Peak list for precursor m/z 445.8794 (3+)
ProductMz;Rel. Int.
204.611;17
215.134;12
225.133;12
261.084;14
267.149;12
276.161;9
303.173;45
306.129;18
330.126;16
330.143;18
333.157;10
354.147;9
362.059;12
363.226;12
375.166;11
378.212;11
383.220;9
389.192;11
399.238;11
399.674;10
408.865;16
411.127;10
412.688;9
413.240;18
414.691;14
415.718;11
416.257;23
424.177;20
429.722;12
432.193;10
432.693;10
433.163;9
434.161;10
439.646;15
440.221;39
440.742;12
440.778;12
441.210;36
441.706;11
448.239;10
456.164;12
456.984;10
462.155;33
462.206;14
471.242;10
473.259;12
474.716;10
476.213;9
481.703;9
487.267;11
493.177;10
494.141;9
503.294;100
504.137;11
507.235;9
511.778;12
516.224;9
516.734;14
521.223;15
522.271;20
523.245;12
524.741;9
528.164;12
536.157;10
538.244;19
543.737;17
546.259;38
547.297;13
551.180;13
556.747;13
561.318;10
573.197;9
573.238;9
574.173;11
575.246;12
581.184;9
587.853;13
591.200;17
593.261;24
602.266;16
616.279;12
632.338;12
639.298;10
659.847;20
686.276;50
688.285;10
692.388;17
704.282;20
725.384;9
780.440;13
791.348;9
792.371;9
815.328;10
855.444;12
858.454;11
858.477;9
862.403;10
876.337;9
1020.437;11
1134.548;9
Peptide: ELPDPQESIQR with an aluminium ion in place of three protons (+23.958 Da) (unlocalised) 35% / something else 65%
Measured neutral mass: 1334.616 Da
Fragment assignments: 303.173 [y2] | 399.238 [y3-NH3] | 416.257 [y3] | 503.294 [y4] | 538.244 [y9-H2O^2] | 632.338 [y5] | 686.276 [b6-H2O] | 704.282 [b6] | 815.328 [b7-H2O]

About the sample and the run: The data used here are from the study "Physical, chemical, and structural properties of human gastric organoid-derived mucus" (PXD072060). The study covers Homo sapiens and Sus scrofa domesticus. Recorded for this sample: material: bioengineered gastric mucus (organoid air-liquid interface monolayer); strain: gastric organoid. Proteolysis was carried out with trypsin. Spectra from Bruker Daltonics timsTOF series.